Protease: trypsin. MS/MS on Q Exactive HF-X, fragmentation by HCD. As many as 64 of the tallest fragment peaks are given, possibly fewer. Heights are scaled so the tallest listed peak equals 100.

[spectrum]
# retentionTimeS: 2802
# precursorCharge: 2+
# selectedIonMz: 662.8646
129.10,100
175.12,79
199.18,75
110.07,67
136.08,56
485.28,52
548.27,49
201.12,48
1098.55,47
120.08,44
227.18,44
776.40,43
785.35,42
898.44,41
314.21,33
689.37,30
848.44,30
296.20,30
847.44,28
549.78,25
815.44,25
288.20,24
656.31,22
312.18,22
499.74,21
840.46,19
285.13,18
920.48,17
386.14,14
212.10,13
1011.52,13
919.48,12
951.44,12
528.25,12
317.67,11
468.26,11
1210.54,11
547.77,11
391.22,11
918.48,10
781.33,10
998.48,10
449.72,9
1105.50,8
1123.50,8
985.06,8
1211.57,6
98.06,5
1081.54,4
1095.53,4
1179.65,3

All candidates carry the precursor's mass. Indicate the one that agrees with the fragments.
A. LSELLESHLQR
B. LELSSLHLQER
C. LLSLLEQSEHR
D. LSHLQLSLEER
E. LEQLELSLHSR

C
Match counts for b and y ions: 2 for A, 1 for B, 12 for C, 2 for D and 1 for E.

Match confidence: 99%
Peak assignments:
m/z 175.12: y1
m/z 199.18: a2
m/z 110.07: imm. H
m/z 201.12: int LS
m/z 1098.55: y9
m/z 227.18: b2
m/z 785.35: y6
m/z 898.44: y7
m/z 314.21: b3
m/z 296.20: b3-H2O
m/z 549.78: y9++
m/z 656.31: y5
m/z 312.18: y2
m/z 1011.52: y8
m/z 528.25: y4
m/z 449.72: y7++